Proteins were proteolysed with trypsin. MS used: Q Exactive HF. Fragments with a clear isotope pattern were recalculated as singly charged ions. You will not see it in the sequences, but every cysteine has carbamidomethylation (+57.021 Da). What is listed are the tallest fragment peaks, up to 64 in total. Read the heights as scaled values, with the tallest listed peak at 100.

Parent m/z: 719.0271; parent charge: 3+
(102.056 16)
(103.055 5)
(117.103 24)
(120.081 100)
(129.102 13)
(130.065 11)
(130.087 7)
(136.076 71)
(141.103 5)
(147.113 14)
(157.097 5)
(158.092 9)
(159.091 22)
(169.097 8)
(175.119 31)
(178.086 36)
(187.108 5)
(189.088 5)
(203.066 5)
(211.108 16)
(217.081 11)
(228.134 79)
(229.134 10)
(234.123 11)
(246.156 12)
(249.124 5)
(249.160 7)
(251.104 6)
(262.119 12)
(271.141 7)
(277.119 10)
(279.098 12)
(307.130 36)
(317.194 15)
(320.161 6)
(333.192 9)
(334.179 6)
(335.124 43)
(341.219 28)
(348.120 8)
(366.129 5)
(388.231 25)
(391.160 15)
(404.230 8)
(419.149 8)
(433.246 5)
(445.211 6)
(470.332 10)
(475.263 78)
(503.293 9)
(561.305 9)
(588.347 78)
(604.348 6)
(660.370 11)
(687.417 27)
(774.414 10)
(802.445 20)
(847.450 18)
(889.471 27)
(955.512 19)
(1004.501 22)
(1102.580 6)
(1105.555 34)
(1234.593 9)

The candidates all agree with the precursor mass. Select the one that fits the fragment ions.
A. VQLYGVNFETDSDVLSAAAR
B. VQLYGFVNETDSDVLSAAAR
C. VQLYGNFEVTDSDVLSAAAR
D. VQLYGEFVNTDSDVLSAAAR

The answer is A. b and y ions matched to peaks: 17 for A, 15 for B, 14 for C and 14 for D.

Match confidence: 99%
Ions assigned: [(120.081, "Imm-F"), (228.134, "b2"), (588.347, "y6"), (475.263, "y5"), (136.076, "Imm-Y"), (1105.555, "y11"), (175.119, "y1"), (341.219, "b3"), (687.417, "y7"), (889.471, "y9"), (388.231, "y4"), (1004.501, "y10"), (802.445, "y8"), (211.108, "b2-NH3"), (102.056, "Imm-E"), (391.160, "int. NFE"), (317.194, "y3"), (129.102, "int. GV-CO"), (262.119, "int. NF"), (246.156, "y2"), (217.081, "int. TD"), (660.370, "b6"), (234.123, "int. NF-CO"), (277.119, "int. FE"), (774.414, "b7"), (1234.593, "y12"), (158.092, "y1-NH3"), (561.305, "b5"), (271.141, "int. GVN"), (320.161, "int. YGV"), (334.179, "int. LYG"), (249.124, "int. FE-CO"), (433.246, "int. LYGV"), (189.088, "int. TD-CO"), (203.066, "int. DS"), (157.097, "int. GV")]